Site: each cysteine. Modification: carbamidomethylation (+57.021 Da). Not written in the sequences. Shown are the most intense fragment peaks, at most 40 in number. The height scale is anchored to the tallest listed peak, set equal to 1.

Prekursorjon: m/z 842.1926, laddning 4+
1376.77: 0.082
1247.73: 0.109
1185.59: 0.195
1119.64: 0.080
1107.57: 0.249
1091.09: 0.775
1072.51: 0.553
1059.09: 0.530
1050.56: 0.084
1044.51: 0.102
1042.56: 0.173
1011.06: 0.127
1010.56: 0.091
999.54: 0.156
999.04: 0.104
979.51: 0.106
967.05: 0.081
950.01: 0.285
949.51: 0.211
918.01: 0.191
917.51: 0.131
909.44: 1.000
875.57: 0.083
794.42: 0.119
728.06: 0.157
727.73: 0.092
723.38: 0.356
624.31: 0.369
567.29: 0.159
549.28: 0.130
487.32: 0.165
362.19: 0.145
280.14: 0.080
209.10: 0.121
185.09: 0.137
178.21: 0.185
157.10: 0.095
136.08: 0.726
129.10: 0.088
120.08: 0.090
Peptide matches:
* AHASTVGVADYLPSVGGFLM(ox)EKEDKFLGGILK	99%
Chemical formula: C153H241N37O46S
Monoisotopic mass: 3364.7377 Da
Precursor error: +1.1 ppm
Fragment matches: {"487.32": "y5", "875.57": "y8", "1119.64": "y10", "1247.73": "y11", "1376.77": "y12", "949.51": "y17^2", "999.04": "y18^2", "1042.56": "y19^2", "1091.09": "y20^2", "727.73": "y20^3", "209.10": "b2", "280.14": "b3", "567.29": "b6", "624.31": "b7", "723.38": "b8", "362.19": "b8^2", "794.42": "b9", "909.44": "b10", "1072.51": "b11", "1185.59": "b12", "129.10": "y1-H2O", "917.51": "y17-CH4SO^2", "967.05": "y18-CH4SO^2", "1010.56": "y19-CH4SO^2", "1059.09": "y20-CH4SO^2", "549.28": "b6-H2O", "1044.51": "a11", "157.10": "int VG", "185.09": "int PS", "120.08": "immonium F", "136.08": "immonium Y", "728.06": "y20^3 13C", "918.01": "y17-CH4SO^2 13C", "950.01": "y17^2 13C", "999.54": "y18^2 13C", "1011.06": "y19-CH4SO^2 13C"}

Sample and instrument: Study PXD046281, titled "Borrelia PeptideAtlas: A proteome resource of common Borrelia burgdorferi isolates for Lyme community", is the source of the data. The sample comes from Borreliella burgdorferi. Proteome resource for common Borrelia burgdorferi isolates, built from total proteome, secretome and membrane proteome datasets of laboratory and infective isolates grown under different conditions. These runs cover B31 in stationary phase, surface-biotinylated membrane proteome of B31-5A4, and a high pH fractionated total proteome of B31-5A4. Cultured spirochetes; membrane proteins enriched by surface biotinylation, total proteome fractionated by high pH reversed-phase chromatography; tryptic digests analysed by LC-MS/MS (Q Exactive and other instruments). The sample: run type: fraction series; strain: B31-5A4; extract: total proteome, high pH reversed-phase fractionation; fraction: fraction 13.